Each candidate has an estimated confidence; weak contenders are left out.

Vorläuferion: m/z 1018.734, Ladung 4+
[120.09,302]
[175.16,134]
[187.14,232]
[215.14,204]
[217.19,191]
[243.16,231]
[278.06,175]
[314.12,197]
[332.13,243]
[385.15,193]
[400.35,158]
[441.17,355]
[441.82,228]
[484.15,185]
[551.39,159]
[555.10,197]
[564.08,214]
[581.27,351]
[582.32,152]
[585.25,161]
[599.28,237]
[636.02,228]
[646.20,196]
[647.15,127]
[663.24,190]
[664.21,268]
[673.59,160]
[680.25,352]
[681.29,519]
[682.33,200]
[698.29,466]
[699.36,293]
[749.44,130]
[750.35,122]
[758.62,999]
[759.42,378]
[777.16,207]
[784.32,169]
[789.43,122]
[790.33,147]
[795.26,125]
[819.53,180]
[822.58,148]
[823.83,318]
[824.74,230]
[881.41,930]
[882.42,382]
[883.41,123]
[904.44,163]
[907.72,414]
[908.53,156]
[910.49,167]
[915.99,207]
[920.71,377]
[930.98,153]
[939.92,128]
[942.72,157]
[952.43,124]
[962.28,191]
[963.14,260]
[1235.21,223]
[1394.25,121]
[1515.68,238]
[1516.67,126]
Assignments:
ion	m/z
y1	175.16
y6	789.43
y7	904.44
y13	1515.68
y13^2	758.62
y14^2	823.83
y15^2	881.41
b2	215.14
b4	400.35
b6	599.28
b7	698.29
b8	795.26
b6-H2O	581.27
b7-H2O	680.25
a2	187.14
b7-NH3 or b13^2	681.29
Imm-F	120.09
b6-H2O 13C	582.32
y13 13C	1516.67
Proposed peptides:
1. TIANQAVPFSAC(cam)TMLLDSEVYNMPLESQGDENK(cam)SVR (35%)

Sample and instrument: The origin of the sample is Mus musculus. Peptides were generated by digestion with trypsin. The method of fragmentation was HCD. Fragment m/z values are accurate only to about 0.5.